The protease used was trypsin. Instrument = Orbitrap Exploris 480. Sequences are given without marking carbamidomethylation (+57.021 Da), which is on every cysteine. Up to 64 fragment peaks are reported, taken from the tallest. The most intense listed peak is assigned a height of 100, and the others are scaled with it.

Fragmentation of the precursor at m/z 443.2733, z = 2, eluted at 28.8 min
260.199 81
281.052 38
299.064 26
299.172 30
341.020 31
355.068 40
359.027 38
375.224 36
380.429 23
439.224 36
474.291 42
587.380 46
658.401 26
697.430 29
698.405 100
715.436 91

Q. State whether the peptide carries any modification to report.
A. Negative.

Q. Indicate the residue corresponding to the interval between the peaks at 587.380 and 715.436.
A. The spacing comes out at 128.056. That corresponds to glutamine (Q), residue mass 128.059.

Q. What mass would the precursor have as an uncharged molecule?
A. 884.532 Da, the result of (m/z minus 1.00728) times 2.

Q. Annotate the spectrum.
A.
260.199	y2
375.224	y3
474.291	y4
587.380	y5
715.436	y6
299.172	b3
697.430	y6-H2O
698.405	y6-NH3

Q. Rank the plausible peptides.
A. GIQLVDLK
Estimated confidence: 99%

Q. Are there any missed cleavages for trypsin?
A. No, none.

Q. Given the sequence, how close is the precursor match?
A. Theoretical m/z 443.2738; mass error -1.2 ppm.